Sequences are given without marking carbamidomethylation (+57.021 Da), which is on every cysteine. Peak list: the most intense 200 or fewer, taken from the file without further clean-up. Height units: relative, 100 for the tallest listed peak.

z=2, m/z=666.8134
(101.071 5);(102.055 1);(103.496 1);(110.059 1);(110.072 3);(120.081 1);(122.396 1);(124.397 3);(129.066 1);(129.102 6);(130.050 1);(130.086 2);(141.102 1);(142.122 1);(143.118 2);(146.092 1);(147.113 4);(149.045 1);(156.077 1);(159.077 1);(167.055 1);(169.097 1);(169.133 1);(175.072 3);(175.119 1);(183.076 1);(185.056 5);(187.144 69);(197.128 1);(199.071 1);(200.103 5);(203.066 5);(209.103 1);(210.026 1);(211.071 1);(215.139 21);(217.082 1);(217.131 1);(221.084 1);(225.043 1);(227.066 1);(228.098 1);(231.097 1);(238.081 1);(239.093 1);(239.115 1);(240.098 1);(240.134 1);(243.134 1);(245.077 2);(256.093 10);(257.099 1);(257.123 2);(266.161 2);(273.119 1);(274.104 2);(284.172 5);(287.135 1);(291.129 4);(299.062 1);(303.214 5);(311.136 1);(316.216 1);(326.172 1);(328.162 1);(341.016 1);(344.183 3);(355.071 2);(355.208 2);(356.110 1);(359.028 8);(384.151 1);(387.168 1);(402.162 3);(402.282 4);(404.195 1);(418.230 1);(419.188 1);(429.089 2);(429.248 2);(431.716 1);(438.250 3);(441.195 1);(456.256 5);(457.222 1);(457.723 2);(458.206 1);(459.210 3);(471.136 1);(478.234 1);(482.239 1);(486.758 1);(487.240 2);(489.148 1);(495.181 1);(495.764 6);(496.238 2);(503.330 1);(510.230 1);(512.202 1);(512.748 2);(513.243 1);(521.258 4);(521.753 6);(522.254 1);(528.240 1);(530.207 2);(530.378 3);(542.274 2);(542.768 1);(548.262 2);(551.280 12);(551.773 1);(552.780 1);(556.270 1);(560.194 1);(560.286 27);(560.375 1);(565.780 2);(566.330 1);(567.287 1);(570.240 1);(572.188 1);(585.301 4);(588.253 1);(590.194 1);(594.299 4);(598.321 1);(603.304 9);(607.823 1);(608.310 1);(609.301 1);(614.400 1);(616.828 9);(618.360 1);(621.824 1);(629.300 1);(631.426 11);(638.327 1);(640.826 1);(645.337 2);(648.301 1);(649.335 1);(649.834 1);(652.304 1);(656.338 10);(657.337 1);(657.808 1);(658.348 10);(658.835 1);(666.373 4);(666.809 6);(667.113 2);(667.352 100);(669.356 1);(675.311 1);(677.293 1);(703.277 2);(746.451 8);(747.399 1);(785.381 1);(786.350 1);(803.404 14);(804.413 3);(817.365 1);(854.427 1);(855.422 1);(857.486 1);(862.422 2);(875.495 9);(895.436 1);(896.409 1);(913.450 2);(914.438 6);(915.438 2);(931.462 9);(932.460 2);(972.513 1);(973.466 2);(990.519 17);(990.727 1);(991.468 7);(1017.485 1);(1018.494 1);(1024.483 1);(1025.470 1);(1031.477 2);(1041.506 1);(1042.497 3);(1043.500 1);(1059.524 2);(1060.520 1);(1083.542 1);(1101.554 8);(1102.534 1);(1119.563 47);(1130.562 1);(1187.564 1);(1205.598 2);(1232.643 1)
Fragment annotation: y1 (147.11) | y2 (284.17) | y3 (355.21) | y4 (456.26) | y5 (585.30) | y6 (656.34) | y7 (803.40) | y8 (931.46) | y9 (1059.52) | y10 (1130.56) | y10++ (565.78) | y11++ (609.30) | b2 (203.07) | b3 (274.10) | b4 (402.16) | b6 (677.29) | y1-H2O (129.10) | y1-NH3 (130.09) | y2-H2O (266.16) | y4-H2O (438.25) | y5-H2O (567.29) | y6-H2O (638.33) | y8-H2O (913.45) | y8-NH3 (914.44) | y8-NH3++ (457.72) | y9-H2O (1041.51) | y9-NH3 (1042.50) | y9-H2O++ (521.26) | y9-NH3++ (521.75) | b2-H2O (185.06) | b3-H2O (256.09) | b4-H2O (384.15) | a2 (175.07) | precursor-H2O++ (657.81) | precursor++ (666.81) | int. SAQ (287.14) | int. AQQ (328.16) | int. QQF (404.20) | immonium Q (101.07) | immonium E (102.06) | immonium H (110.07) | immonium F (120.08) | y9-NH3++ iso1 (522.25) | y6 iso1 (657.34) | y7 iso1 (804.41) | y8-NH3 iso1 (915.44) | y8 iso1 (932.46) | y9-NH3 iso1 (1043.50) | y9 iso1 (1060.52)
Likeliest peptide: N(deam)SAQQFAETAHK
Estimated probability: 99%
Mods: deamidation on N1
Theoretical neutral mass: 1331.6106 Da
Matched intensity: 23%
Backbone bonds with an ion: 11 of 11
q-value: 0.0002
Protein: Syntaxin-binding protein 6 (STXBP6, Q8NFX7)
Taxon: Homo sapiens
Residues whose order the peaks leave open: none

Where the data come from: The sample was prepared from Homo sapiens. The proteins had been digested by trypsin. Fragment ions were generated by HCD.